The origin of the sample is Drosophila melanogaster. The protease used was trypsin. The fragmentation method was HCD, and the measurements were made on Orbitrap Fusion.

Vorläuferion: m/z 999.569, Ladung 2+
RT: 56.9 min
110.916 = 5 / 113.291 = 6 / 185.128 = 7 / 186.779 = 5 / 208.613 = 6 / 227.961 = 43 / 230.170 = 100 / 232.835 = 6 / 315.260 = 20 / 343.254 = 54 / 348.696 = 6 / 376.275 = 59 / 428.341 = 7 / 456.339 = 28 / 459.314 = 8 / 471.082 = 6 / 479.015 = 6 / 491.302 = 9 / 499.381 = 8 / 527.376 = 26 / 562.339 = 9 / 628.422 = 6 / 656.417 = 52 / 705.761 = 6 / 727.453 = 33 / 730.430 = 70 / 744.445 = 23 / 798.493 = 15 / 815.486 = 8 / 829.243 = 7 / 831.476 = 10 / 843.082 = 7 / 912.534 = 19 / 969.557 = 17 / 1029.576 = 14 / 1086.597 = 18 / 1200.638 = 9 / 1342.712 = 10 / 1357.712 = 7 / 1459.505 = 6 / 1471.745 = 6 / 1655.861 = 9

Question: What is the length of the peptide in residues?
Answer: A total of 16 residues.

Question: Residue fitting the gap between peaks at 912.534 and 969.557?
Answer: Observed difference: 57.023. Matching residue: glycine (G). Residue mass: 57.021.

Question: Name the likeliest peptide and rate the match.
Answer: {"(+229.16)-IIAEAANGPTTPAADK(+229.16)": "99%"}

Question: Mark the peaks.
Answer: 185.13 -> int IA, 230.17 -> whole tag, 315.26 -> a1, 343.25 -> b1, 376.28 -> y1, 428.34 -> a2, 456.34 -> b2, 491.30 -> y2, 499.38 -> a3, 527.38 -> b3, 562.34 -> y3, 628.42 -> a4, 656.42 -> b4, 727.45 -> b5, 730.43 -> y5, 798.49 -> b6, 831.48 -> y6, 912.53 -> b7, 969.56 -> b8, 1029.58 -> y8, 1086.60 -> y9, 1200.64 -> y10, 1342.71 -> y12, 1471.75 -> y13

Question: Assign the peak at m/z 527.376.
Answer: The signal at m/z 527.376 is annotated b3: the first 3 residues (IIA), charge 1+.

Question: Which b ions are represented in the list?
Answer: b1, b2, b3, b4, b5, b6, b7 and b8.

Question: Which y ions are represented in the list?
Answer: y1, y2, y3, y5, y6, y8, y9, y10, y12 and y13.

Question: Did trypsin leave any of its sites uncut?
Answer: No missed cleavages.